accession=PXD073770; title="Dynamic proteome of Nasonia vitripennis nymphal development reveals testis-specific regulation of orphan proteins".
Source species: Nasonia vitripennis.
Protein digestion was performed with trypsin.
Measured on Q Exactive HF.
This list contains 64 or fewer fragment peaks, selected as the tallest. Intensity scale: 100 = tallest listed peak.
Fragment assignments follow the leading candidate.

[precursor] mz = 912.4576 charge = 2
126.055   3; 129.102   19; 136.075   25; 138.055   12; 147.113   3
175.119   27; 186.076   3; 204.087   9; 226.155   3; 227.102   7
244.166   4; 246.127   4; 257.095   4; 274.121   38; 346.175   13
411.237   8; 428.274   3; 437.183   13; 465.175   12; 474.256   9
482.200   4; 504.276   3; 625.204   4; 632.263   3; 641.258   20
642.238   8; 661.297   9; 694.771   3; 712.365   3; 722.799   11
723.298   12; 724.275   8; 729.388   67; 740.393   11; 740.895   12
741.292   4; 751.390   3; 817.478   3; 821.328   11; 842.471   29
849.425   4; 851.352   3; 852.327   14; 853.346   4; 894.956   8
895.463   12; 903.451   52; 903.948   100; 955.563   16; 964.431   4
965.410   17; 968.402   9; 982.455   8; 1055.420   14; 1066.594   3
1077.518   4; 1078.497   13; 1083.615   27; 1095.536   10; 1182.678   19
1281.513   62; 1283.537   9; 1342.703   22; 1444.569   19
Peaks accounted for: [(175.12, "y1"), (504.28, "y4"), (729.39, "y6"), (842.47, "y7"), (955.56, "y8"), (1083.62, "y9"), (1182.68, "y10"), (1342.70, "y11"), (740.39, "y12^2"), (482.20, "b4"), (642.24, "b5"), (741.29, "b6"), (982.46, "b8"), (1095.54, "b9"), (712.37, "y6-NH3"), (1066.59, "y9-NH3"), (465.18, "b4-NH3"), (625.20, "b5-NH3"), (723.30, "b6-H2O"), (724.28, "b6-NH3"), (851.35, "b7-H2O"), (852.33, "b7-NH3"), (964.43, "b8-H2O"), (965.41, "b8-NH3"), (1077.52, "b9-H2O"), (1078.50, "b9-NH3"), (903.45, "p-H2O^2"), (903.95, "p-NH3^2"), (740.90, "y12^2+i")]
Best match: QSEHC[Carbamidomethyl]VQILPQTIDR
Certainty: confident
Calculated monoisotopic mass: 1822.8996 Da
Error: +0.6 ppm
Matched intensity: 57%
Cleavages seen: 9 of 14
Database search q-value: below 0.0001
Protein: Dynactin subunit 2 (100122883, A0A7M7PW04)
Position in protein: 321-335
Species: Nasonia vitripennis
Residues the ladder does not order: Q1-E3, P10-Q11, T12-D14